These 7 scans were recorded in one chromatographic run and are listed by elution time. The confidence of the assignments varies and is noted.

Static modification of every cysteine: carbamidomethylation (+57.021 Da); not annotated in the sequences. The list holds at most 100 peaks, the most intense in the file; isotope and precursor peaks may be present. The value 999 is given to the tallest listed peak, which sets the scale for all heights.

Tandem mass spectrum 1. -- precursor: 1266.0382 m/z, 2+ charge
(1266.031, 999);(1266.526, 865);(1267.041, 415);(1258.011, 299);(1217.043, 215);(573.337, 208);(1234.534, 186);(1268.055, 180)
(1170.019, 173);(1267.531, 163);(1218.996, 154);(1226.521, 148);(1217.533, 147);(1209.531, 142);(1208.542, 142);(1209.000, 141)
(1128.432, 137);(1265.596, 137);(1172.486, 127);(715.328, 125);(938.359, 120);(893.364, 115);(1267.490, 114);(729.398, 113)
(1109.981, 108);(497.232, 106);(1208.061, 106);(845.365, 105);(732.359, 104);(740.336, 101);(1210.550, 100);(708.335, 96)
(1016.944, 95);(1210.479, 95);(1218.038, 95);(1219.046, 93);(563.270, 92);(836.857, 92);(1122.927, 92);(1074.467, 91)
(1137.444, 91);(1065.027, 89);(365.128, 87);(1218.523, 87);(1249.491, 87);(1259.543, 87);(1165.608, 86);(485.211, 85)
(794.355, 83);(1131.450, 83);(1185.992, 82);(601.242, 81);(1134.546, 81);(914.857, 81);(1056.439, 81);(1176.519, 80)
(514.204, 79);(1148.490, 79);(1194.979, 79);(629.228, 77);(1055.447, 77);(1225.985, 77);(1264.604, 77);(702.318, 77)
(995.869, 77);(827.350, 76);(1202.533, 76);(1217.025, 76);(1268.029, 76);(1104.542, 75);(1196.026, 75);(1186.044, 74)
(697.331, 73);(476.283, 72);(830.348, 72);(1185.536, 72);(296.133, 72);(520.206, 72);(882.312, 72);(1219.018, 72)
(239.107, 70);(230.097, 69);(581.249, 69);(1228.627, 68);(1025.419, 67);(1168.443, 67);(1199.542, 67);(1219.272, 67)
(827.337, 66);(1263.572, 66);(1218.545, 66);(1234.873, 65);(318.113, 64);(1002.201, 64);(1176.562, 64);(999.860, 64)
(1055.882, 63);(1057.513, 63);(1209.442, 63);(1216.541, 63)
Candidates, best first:
1) HTGM[+15.9949]ASIDSSAPETTSDSS[+79.9663]PTLSR (confidence 0.80)
2) HTGM[+15.9949]ASIDSSAPETTSDS[+79.9663]SPTLSR (confidence 0.05)
These differ only in where the modification sits.
Marked peaks for the first candidate: 296.133 = b3+, 476.283 = y4+, 514.204 = b5+, 573.337 = y5+, 601.242 = b6+, 729.398 = y7-H3PO4+, 740.336 = y6+, 827.350 = y7+, 1056.439 = b11-H2O+, 1074.467 = b11+, 1217.043 = precursor-H3PO4++, 1266.031 = precursor++, 1266.526 = precursor++ isotope

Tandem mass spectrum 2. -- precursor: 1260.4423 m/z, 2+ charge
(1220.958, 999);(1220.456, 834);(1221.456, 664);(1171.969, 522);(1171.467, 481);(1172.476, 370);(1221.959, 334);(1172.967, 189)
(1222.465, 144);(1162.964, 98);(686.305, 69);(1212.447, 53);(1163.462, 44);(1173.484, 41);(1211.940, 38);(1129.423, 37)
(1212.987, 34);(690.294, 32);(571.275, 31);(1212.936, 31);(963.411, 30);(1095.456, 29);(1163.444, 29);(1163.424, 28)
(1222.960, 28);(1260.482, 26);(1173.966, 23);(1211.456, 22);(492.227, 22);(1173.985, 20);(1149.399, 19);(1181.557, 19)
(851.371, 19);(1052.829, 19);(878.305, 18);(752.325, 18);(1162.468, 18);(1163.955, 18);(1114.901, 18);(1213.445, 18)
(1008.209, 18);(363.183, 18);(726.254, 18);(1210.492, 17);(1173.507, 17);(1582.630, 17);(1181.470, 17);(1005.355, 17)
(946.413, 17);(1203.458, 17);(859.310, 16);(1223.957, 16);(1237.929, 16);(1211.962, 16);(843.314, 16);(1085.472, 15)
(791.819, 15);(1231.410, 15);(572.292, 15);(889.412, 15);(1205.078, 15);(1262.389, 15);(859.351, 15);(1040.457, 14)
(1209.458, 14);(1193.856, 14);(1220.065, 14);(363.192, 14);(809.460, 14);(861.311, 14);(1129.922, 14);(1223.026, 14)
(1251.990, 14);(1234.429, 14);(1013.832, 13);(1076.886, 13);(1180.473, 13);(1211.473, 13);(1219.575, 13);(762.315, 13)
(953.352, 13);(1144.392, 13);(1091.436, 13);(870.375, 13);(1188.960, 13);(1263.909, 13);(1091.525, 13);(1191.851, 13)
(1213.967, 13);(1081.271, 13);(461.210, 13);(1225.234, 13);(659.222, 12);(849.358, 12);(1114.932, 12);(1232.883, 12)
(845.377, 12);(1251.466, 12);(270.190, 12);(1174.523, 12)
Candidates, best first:
1) LRGEDDY[+79.9663]NMDENEAES[+79.9663]ETDK (confidence 0.80)
2) LRGEDDYNMDENEAES[+79.9663]ET[+79.9663]DK (confidence 0.10)
These differ only in where the modification sits.
Marked peaks for the first candidate: 270.190 = b2+, 363.183 = y3+, 492.227 = y4+, 571.275 = b5+, 659.222 = y5+, 686.305 = b6+, 690.294 = y6-H3PO4+, 859.310 = y7+, 1211.456 = precursor-H3PO4++, 1211.962 = precursor-H3PO4++ isotope, 1231.410 = y10+

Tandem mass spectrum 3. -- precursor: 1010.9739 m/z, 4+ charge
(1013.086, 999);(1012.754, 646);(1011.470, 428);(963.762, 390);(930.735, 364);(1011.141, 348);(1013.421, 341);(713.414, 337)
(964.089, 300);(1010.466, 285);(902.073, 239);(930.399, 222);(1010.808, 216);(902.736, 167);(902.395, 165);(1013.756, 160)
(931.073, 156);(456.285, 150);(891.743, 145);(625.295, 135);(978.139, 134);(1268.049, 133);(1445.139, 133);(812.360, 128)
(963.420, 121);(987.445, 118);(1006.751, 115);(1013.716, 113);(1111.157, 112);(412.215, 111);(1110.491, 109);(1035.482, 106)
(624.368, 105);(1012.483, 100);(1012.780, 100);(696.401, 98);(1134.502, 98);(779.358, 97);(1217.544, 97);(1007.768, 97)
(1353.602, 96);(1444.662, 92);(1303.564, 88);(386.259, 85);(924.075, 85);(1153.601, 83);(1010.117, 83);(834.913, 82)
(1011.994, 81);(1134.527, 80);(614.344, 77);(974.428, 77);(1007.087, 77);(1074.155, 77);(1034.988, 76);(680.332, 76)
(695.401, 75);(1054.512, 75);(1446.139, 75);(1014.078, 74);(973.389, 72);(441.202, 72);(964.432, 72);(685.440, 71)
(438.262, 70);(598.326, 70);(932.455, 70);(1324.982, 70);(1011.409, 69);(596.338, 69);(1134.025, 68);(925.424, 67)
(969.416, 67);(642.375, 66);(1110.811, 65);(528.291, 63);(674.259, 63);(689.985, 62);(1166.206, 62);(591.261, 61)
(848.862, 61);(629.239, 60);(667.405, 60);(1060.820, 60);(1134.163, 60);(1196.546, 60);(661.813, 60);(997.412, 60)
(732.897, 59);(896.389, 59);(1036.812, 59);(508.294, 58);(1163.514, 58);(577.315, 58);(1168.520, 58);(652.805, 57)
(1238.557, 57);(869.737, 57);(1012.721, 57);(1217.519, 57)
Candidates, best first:
1) IVVGSSVAPGNTAPSPSS[+79.9663]PTSPTSDATTSLEM[+15.9949]NNPHAIPR (confidence 0.15)
2) IVVGSSVAPGNTAPS[+79.9663]PSSPTSPTSDATTSLEM[+15.9949]NNPHAIPR (confidence 0.15)
3) IVVGSSVAPGNTAPSPSSPTS[+79.9663]PTSDATTSLEM[+15.9949]NNPHAIPR (confidence 0.10)
4) IVVGSSVAPGNTAPSPSSPTSPTSDATTS[+79.9663]LEM[+15.9949]NNPHAIPR (confidence 0.05)
These differ only in where the modification sits.
Marked peaks for the first candidate: 438.262 = b5-H2O+, 456.285 = b5+, 624.368 = b7-H2O+, 642.375 = b7+, 689.985 = y19+++, 695.401 = b8-H2O+, 713.414 = b8+, 902.073 = y25+++, 963.420 = y27+++, 963.762 = y27+++ isotope, 964.089 = y27+++ 2nd isotope, 964.432 = y27+++ 3rd isotope, 1153.601 = b13+, 1444.662 = y27++

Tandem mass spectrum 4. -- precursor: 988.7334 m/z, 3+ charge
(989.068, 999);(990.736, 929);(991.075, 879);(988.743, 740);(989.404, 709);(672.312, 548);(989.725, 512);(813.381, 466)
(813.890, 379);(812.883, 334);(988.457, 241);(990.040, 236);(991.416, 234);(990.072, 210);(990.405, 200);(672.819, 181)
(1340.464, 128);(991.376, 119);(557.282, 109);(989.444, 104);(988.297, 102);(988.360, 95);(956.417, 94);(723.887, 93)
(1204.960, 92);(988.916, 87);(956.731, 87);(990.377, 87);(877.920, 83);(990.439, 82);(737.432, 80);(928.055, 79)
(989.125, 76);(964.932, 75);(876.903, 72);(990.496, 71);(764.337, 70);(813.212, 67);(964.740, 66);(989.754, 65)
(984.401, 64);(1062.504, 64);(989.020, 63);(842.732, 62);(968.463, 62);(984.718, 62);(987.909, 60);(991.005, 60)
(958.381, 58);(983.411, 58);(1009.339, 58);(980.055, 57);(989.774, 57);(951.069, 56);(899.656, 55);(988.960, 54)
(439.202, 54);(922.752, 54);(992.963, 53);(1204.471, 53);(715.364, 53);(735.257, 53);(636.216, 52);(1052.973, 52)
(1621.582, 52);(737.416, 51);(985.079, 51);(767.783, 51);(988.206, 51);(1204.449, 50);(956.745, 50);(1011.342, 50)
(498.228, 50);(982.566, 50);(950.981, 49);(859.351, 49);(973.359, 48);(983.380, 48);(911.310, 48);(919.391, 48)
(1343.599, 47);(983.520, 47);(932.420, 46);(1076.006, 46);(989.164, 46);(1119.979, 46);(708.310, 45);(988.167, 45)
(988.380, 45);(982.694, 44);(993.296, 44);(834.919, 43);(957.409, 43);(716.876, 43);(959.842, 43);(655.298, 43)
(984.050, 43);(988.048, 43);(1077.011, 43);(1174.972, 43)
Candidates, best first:
1) MAESPCS[+79.9663]PSGQQPPSPPS[+79.9663]PDELPANVK (confidence 0.40)
2) MAESPCSPS[+79.9663]GQQPPSPPS[+79.9663]PDELPANVK (confidence 0.10)
3) MAES[+79.9663]PCSPSGQQPPSPPS[+79.9663]PDELPANVK (confidence 0.10)
These differ only in where the modification sits.
Marked peaks for the first candidate: 672.312 = y12++, 672.819 = y12++ isotope, 715.364 = y14-H3PO4++, 812.883 = y15++, 813.381 = y15++ isotope, 813.890 = y15++ 2nd isotope, 876.903 = y16++, 932.420 = y17-NH3++, 988.743 = precursor+++, 1052.973 = y20-NH3++, 1340.464 = b12+, 1343.599 = y12+, 1621.582 = b15+

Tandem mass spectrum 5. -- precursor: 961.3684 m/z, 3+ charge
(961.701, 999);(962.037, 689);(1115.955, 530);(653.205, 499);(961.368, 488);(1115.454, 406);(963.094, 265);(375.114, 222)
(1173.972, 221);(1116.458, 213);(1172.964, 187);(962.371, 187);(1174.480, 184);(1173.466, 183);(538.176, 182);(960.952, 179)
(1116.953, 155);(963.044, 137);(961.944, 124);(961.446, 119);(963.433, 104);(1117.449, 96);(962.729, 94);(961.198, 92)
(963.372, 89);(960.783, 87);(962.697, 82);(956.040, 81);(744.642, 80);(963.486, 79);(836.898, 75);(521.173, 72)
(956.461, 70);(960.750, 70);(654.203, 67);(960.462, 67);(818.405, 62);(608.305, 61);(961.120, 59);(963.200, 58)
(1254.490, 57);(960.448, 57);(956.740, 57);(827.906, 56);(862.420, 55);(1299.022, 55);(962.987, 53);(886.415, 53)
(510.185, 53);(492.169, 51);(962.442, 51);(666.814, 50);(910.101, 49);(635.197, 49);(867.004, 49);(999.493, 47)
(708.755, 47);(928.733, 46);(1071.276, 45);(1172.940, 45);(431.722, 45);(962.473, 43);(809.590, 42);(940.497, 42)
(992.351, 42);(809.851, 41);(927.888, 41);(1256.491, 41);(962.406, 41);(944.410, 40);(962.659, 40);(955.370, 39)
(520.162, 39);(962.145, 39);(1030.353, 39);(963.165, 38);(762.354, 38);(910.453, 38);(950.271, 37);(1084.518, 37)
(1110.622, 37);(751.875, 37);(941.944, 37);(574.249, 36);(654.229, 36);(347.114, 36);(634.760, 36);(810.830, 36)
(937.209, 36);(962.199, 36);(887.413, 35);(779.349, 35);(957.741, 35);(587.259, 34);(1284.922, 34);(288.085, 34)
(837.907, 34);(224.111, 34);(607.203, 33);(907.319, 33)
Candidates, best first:
1) DGDSYDPYDFSDTEEEMPQVHT[+79.9663]PK (confidence 0.90)
Intensity explained: 57%
Bond coverage: 7 of 23
Marked peaks: 288.085 = b3+, 375.114 = b4+, 510.185 = a5+, 520.162 = b5-H2O+, 538.176 = b5+, 635.197 = b6-H2O+, 653.205 = b6+, 654.203 = b6+ isotope, 810.830 = y13++, 886.415 = y7+, 887.413 = y7+ isotope, 927.888 = y15++, 955.370 = precursor-H2O+++, 961.368 = precursor+++, 961.701 = precursor+++ isotope, 962.037 = precursor+++ 2nd isotope, 962.371 = precursor+++ 3rd isotope, 1115.454 = y18++, 1115.955 = y18++ isotope, 1116.458 = y18++ 2nd isotope, 1116.953 = y18++ 3rd isotope, 1172.964 = y19++, 1173.466 = y19++ isotope, 1173.972 = y19++ 2nd isotope, 1174.480 = y19++ 3rd isotope, 1254.490 = y20++

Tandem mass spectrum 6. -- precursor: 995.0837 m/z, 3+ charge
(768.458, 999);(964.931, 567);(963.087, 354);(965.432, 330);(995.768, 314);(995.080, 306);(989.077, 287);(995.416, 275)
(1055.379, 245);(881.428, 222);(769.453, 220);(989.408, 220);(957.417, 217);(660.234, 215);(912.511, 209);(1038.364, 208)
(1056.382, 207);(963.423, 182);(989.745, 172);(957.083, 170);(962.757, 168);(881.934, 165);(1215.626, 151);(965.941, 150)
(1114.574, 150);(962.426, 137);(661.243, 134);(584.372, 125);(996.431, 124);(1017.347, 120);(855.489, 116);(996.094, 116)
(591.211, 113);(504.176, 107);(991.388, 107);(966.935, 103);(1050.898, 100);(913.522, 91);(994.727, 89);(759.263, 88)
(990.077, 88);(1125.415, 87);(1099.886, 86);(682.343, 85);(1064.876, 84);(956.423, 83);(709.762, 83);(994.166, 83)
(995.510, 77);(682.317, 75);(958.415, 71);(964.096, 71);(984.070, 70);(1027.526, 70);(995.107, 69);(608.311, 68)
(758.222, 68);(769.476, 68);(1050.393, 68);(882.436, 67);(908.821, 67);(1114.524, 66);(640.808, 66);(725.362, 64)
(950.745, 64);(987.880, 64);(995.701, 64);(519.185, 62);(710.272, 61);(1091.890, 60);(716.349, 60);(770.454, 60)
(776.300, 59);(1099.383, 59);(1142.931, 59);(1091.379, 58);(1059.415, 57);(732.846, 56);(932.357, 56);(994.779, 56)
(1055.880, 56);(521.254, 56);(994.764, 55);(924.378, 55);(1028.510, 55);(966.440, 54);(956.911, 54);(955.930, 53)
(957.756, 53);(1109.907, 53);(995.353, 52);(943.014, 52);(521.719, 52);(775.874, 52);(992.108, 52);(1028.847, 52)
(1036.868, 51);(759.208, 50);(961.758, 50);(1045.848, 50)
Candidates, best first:
1) M[+15.9949]QNNSS[+79.9663]PSIS[+79.9663]PNTSFTSDGSPSPLGGIK (confidence 0.70)
2) M[+15.9949]QNNS[+79.9663]SPSIS[+79.9663]PNTSFTSDGSPSPLGGIK (confidence 0.05)
3) M[+15.9949]QNNSS[+79.9663]PS[+79.9663]ISPNTSFTSDGSPSPLGGIK (confidence 0.05)
These differ only in where the modification sits.
Marked peaks for the first candidate: 504.176 = b4+, 584.372 = y6+, 591.211 = b5+, 608.311 = y13++, 660.234 = b6-H3PO4+, 661.243 = b6-H3PO4+ isotope, 716.349 = y15-H2O++, 725.362 = y15++, 758.222 = b6+, 768.458 = y8+, 775.874 = y16++, 855.489 = y9+, 881.428 = y18++, 881.934 = y18++ isotope, 882.436 = y18++ 2nd isotope, 912.511 = y10+, 913.522 = y10+ isotope, 955.930 = y19-H2O++, 956.423 = y19-NH3++, 962.426 = precursor-H3PO4+++, 962.757 = precursor-H3PO4+++ isotope, 963.087 = precursor-H3PO4+++ 2nd isotope, 963.423 = precursor-H3PO4+++ 3rd isotope, 964.931 = y19++, 965.432 = y19++ isotope, 965.941 = y19++ 2nd isotope, 966.440 = y19++ 3rd isotope, 989.077 = precursor-H2O+++, 989.408 = precursor-H2O+++ isotope, 989.745 = precursor-H2O+++ 2nd isotope, 990.077 = precursor-H2O+++ 3rd isotope, 991.388 = b9-CH4SO+, 995.080 = precursor+++, 995.416 = precursor+++ isotope, 1027.526 = y11+, 1038.364 = b9-NH3+, 1055.379 = b9+, 1056.382 = b9+ isotope, 1114.574 = y12+, 1215.626 = y13+

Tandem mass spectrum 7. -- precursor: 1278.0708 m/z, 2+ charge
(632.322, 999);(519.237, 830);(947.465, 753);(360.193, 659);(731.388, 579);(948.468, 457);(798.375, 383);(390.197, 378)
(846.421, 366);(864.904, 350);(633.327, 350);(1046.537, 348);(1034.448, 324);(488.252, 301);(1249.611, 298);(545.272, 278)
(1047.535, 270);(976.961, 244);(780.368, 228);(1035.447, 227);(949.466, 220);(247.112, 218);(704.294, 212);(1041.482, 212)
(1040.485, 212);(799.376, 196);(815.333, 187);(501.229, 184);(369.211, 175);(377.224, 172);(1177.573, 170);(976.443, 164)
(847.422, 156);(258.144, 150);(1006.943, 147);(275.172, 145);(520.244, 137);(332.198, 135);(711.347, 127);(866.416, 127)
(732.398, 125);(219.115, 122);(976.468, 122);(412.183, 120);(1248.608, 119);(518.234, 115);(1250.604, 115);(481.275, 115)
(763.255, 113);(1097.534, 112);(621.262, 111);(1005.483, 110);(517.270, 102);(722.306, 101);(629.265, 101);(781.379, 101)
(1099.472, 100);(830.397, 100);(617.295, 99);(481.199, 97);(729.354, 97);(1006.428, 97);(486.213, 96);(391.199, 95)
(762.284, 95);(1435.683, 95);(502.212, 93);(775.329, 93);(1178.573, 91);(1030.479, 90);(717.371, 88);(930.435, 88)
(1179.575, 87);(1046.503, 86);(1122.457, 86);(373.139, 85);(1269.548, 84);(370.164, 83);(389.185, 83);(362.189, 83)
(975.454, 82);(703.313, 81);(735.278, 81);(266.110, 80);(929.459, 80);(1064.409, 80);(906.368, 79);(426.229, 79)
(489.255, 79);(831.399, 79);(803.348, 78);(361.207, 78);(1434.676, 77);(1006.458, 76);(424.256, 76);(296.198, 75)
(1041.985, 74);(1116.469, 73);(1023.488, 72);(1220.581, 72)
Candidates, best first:
1) M[+15.9949]VIQGPSS[+79.9663]PQGEAMVTDVLEDQK (confidence 0.90)
2) M[+15.9949]VIQGPS[+79.9663]SPQGEAMVTDVLEDQK (confidence 0.05)
These differ only in where the modification sits.
Intensity explained: 64%
Bond coverage: 17 of 22
Marked peaks for the first candidate: 219.115 = a2+, 247.112 = b2+, 258.144 = y2-NH3+, 275.172 = y2+, 296.198 = b3-CH4SO+, 332.198 = a3+, 360.193 = b3+, 390.197 = y3+, 391.199 = y3+ isotope, 412.183 = int(PQGE), 424.256 = b4-CH4SO+, 481.275 = b5-CH4SO+, 488.252 = b4+, 489.255 = b4+ isotope, 501.229 = y4-H2O+, 502.212 = y4-NH3+, 519.237 = y4+, 520.244 = y4+ isotope, 545.272 = b5+, 632.322 = y5+, 633.327 = y5+ isotope, 711.347 = b7-H2O+, 729.354 = b7+, 731.388 = y6+, 732.398 = y6+ isotope, 798.375 = b8-H3PO4+, 799.376 = b8-H3PO4+ isotope, 830.397 = y15++, 846.421 = y7+, 847.422 = y7+ isotope, 864.904 = y16-H3PO4++, 929.459 = y8-H2O+, 930.435 = y8-NH3+, 947.465 = y8+, 948.468 = y8+ isotope, 949.466 = y8+ 2nd isotope, 1023.488 = b10-H3PO4+, 1034.448 = y19++, 1046.537 = y9+, 1047.535 = y9+ isotope, 1177.573 = y10+, 1178.573 = y10+ isotope, 1179.575 = y10+ 2nd isotope, 1248.608 = y11+, 1269.548 = precursor-NH3++, 1434.676 = y13+, 1435.683 = y13+ isotope

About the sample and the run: The specimen is from Homo sapiens. Digestion of the proteins employed trypsin. Run on autoflex.